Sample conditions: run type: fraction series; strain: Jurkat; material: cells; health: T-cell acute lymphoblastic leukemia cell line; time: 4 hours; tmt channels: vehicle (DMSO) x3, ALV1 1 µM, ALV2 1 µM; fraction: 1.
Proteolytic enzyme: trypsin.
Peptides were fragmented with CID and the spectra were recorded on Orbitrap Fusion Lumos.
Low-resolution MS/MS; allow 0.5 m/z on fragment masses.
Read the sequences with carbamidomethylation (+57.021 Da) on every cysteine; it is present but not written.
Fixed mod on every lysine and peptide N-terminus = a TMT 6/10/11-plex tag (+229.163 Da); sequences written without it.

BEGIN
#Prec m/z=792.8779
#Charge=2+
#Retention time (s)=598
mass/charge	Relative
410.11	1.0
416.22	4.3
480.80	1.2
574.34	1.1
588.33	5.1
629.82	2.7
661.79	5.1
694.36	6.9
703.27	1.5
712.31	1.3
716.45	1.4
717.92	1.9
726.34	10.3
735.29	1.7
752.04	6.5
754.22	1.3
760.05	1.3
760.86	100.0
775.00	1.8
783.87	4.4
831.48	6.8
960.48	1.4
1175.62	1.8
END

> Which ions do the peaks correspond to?
410.11 = y_3 +M[Oxidation]ED, 716.45 = b_2 +KE, 831.48 = b_3 +D, 960.48 = b_4 +E, 1175.62 = b_6 +SQ, 588.33 = b_6^2, 661.79 = b_7^2 +M[Oxidation], 726.34 = b_8^2 +E, 783.87 = prec-H2O^2

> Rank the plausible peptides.
1) KEDESQM[Oxidation]ED: 99%

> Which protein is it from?
Ena/VASP-like protein (EVL, Q9UI08), residues 292 to 300.